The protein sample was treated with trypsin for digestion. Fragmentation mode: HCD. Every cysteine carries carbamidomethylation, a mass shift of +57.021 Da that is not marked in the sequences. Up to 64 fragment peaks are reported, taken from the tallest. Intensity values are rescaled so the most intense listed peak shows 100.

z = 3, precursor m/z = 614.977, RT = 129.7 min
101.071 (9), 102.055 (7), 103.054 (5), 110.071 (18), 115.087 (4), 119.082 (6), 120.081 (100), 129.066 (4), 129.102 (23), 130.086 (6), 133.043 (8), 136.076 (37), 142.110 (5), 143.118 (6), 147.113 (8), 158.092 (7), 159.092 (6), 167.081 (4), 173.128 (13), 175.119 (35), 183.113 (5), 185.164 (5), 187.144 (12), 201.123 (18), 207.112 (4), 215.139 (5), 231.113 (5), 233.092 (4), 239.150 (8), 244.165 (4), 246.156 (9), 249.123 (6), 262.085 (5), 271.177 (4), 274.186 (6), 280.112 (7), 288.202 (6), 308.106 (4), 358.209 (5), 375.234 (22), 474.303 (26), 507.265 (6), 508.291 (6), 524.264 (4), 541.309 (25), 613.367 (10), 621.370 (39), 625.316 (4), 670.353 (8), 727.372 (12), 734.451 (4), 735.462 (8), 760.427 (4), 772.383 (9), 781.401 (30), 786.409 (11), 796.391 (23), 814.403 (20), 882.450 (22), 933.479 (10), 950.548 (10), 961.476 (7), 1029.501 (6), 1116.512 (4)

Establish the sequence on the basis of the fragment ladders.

Since the precursor at m/z 614.977 has charge 3+, its neutral mass is 1841.909 Da.

Take water plus a proton (19.018) as the start and read the y series from the C-terminus:
y1 175.119: +156.101 = R
y2 288.202: +113.083 = L/I
y3 375.234: +87.032 = S
y4 474.303: +99.069 = V
y5 621.370: +147.067 = F
y6 781.401: +160.031 = C(+57.02)
y7 882.450: +101.049 = T
From the last y ion to the whole peptide (MH+): 960.47 = residues not identified by this step

b series | from N-terminus | start H+ (1.007):
b 541.309: +540.302 = residues not identified by this step
b 670.353: +129.044 = E
b 727.372: +57.019 = G
b 814.403: +87.031 = S
b 961.476: +147.073 = F

So far the sequence reads <540.302>EGSFTCFVSLR, with masses in place of the unread parts. I and L are not distinguished.

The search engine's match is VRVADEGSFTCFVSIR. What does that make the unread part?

540.302 Da is VRVAD, whose residues add up to 540.302.
Total: 1841.909 Da calculated, 1841.909 Da from the precursor.

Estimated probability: 0.99
Peak labels:
175.119,y1
288.202,y2
375.234,y3
474.303,y4
621.370,y5
781.401,y6
882.450,y7
541.309,b5
670.353,b6
727.372,b7
814.403,b8
961.476,b9
158.092,y1-NH3
271.177,y2-NH3
358.209,y3-NH3
239.150,b2-NH3
120.081,b2-NH3^2
796.391,b8-H2O
786.409,a8
933.479,a9
173.128,SI-CO internal
183.113,SI-H2O internal
201.123,SI internal
231.113,FT-H2O internal
249.123,FT internal
262.085,TC internal
280.112,CF-CO internal
308.106,CF internal
102.055,imm E
133.043,imm C(cam)